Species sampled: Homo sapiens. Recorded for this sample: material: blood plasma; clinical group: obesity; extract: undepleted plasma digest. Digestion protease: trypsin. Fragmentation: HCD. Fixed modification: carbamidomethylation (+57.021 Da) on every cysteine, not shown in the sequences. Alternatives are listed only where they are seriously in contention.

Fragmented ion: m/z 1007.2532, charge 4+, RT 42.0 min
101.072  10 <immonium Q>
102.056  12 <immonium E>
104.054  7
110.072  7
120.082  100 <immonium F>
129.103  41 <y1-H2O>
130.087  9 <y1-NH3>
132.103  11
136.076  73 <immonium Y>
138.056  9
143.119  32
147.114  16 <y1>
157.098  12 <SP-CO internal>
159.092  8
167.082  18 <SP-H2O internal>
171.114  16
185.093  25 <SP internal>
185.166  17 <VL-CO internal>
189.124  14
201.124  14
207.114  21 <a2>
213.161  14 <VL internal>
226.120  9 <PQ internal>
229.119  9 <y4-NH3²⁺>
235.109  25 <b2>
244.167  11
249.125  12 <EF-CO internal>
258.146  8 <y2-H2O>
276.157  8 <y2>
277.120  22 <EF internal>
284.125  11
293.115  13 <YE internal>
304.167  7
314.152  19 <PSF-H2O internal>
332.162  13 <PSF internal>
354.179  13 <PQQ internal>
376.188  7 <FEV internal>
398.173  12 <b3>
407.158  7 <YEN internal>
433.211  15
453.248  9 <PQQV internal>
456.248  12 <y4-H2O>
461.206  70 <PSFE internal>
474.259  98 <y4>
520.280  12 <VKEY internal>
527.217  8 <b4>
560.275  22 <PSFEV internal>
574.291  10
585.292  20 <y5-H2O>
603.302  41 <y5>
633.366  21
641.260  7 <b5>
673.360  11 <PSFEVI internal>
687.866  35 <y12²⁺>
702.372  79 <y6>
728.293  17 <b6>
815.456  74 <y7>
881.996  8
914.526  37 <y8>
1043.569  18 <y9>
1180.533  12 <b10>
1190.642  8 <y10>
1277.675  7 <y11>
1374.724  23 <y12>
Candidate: AYYENSPQQVFSTEFEVKEYVLPSFEVIVEPTEK
Confidence: high
Also possible: -
Molecular formula: C187H273N39O60
Monoisotopic mass: 4024.9510 Da
Mass error: +8.1 ppm
Matched intensity: 85%
Bonds covered: 17 of 33
Protein's organism: Homo sapiens
Precursor neutral mass: 4024.984 Da
Stretches of unproven order: A1-Y2, P7-V10, F11-L22, P31-T32